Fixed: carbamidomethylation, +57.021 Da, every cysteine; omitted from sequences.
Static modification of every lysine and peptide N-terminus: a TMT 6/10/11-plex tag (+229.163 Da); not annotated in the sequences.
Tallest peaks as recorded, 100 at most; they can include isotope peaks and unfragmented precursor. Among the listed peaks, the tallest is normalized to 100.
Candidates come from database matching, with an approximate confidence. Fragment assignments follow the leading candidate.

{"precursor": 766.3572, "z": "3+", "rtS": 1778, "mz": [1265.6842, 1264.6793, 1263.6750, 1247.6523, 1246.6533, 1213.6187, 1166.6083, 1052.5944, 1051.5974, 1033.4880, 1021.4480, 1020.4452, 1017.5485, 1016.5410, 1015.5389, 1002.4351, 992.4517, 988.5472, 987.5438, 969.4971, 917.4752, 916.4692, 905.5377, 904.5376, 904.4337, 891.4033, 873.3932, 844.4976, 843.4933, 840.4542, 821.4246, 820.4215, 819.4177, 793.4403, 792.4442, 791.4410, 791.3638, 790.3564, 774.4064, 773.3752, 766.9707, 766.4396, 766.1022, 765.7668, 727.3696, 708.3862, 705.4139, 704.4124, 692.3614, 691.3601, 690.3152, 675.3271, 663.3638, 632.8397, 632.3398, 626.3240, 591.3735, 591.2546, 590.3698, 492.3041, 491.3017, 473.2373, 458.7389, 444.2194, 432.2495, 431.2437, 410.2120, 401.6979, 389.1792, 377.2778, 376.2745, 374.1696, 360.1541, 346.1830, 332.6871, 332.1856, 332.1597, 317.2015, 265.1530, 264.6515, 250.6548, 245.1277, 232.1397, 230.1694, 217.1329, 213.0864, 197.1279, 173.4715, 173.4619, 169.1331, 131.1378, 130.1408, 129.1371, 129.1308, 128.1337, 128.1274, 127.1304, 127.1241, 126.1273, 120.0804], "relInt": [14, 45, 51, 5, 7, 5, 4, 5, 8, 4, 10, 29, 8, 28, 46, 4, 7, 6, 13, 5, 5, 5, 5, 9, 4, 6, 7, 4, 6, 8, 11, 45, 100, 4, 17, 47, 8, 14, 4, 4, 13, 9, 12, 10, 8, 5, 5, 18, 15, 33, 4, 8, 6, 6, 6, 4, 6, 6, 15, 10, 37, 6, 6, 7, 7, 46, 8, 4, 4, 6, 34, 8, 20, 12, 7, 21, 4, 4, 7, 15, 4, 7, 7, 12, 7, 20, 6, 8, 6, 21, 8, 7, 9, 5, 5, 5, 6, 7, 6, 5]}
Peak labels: 232.1397 = y2 +GR; 444.2194 = y4 +PD; 591.2546 = y5 +M(ox); 1033.4880 = y9; 317.2015 = b1 +S; 675.3271 = b4 +DGW; 790.3564 = b5 +D; 891.4033 = b6 +T; 1020.4452 = b7 +E; 626.3240 = y6-CH4SO; 727.3696 = y7-CH4SO; 840.4542 = y8-CH4SO; 969.4971 = y9-CH4SO; 1213.6187 = y11-CH4SO; 873.3932 = b6-H2O; 1002.4351 = b7-H2O; 992.4517 = a7; 120.0804 = immonium F; 230.1694 = whole tag; 126.1273 = reporter ion; 127.1241 = reporter ion; 127.1304 = reporter ion; 128.1274 = reporter ion; 128.1337 = reporter ion; 129.1308 = reporter ion; 129.1371 = reporter ion; 130.1408 = reporter ion; 131.1378 = reporter ion; 791.3638 = b5+i; 1021.4480 = b7+i
Ranked matches:
1) SDGWDTEPFELTVM(ox)PDGR (90%)
Theoretical neutral mass: 2296.0521 Da
Error: -1.0 ppm
Intensity explained: 18%
Bond coverage: 9 of 17
From protein: Glutamate carboxypeptidase-like protein (CTHT_0040340, G0S9Y6)
Location: 191-208
Species: Chaetomium thermophilum

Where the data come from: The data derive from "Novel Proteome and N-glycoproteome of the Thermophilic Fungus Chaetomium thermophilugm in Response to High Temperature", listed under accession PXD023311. Sample source (organism): Thermochaetoides thermophila. Sample details: strain: CGMCC 3.17990; material: mycelium; medium: CCM medium; time: 3 days growth; temperature: 30, 50 and 55 °C mixed in one TMT set; fraction: 5. Digestion protease: trypsin. Fragmentation by HCD; spectra measured on Q Exactive Plus.